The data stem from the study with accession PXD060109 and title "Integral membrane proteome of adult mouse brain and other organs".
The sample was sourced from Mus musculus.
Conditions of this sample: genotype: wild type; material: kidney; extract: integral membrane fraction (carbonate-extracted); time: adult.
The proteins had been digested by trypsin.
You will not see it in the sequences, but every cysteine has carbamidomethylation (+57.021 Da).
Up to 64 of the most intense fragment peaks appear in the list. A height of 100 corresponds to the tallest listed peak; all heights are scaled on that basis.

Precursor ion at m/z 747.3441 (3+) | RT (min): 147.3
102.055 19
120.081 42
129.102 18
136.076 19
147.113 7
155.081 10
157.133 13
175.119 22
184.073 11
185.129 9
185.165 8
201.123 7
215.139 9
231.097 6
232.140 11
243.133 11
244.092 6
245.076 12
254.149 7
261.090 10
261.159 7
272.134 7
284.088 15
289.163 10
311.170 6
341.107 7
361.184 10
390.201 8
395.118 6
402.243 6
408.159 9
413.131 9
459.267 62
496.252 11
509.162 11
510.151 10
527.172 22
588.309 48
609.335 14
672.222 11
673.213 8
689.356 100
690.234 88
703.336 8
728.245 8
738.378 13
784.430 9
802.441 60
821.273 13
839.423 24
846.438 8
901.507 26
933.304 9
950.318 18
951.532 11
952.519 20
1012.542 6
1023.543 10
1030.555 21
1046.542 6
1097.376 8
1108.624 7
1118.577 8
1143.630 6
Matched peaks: 689.356 = y_6, 690.234 = b_6, 459.267 = y_4, 802.441 = y_7, 588.309 = y_5, 120.081 = F immonium, 901.507 = y_8, 527.172 = b_5, 175.119 = y_1, 1030.555 = y_9, 102.055 = E immonium, 136.076 = Y immonium, 950.318 = b_8, 284.088 = b_3, 821.273 = b_7, 245.076 = DE internal, 672.222 = b_6-H2O, 243.133 = LE internal, 509.162 = b_5-H2O, 510.151 = b_5-NH3, 289.163 = y_2, 261.090 = ME internal, 215.139 = LT internal, 413.131 = b_4, 408.159 = MEF internal, 784.430 = y_7-H2O, 933.304 = b_8-NH3, 1097.376 = b_9, 673.213 = b_6-NH3, 390.201 = EFL internal, 272.134 = y_2-NH3, 261.159 = FL internal, 1143.630 = y_10, 1012.542 = y_9-H2O, 402.243 = y_3, 231.097 = TE internal, 244.092 = EN internal, 395.118 = b_4-H2O
Sequences that fit:
* [-17.0265]-QGDENYMEFLEVLTEGLNR: confident, 99%
Modifications: cyclisation to pyroglutamate on the N-terminus
Molecular formula: C97H146N24O35S
Share of listed intensity explained: 74%
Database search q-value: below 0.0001
From protein: Solute carrier family 12 member 7 (Slc12a7, Q9WVL3)
Species: Mus musculus
Order not fixed by the main ion series: Q1-D3